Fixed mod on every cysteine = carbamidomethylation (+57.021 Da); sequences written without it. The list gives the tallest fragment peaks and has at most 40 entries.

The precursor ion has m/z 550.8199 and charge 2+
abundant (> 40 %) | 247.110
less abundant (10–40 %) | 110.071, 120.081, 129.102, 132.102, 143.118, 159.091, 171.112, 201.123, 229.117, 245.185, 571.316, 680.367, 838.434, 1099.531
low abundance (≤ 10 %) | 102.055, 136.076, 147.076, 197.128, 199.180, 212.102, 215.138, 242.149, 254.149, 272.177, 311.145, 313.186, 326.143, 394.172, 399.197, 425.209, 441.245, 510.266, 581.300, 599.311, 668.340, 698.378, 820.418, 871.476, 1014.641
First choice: AVAQAGTVGTLL (99%)
Modifications: none
Chemical formula: C48H85N13O16
Theoretical neutral mass: 1099.6237 Da
Explained intensity: 30%
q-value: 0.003
Source protein: Triokinase/FMN cyclase (Tkfc, Q8VC30)
Location: 95-106
Taxon: Mus musculus
Precursor neutral mass: 1099.625 Da
Order taken from the database: A1-V2, Q4-A5, G6-T7, G9-T10
Peak assignments: 132.102 (y1+) | 245.185 (y2+) | 171.112 (b2+) | 242.149 (b3+) | 441.245 (b5+) | 599.311 (b7+) | 698.378 (b8+) | 581.300 (b7-H2O+) | 680.367 (b8-H2O+) | 838.434 (b10-H2O+) | 143.118 (a2+) | 571.316 (a7+)

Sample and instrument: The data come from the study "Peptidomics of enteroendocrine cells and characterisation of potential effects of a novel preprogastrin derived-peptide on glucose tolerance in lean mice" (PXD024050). The sample originates from Mus musculus. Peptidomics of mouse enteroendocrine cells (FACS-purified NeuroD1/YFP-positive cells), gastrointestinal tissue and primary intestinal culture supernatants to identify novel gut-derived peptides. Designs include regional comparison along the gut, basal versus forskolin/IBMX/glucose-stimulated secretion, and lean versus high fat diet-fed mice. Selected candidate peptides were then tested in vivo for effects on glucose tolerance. The peptides were analyzed without enzymatic digestion. The spectra were recorded on Q Exactive.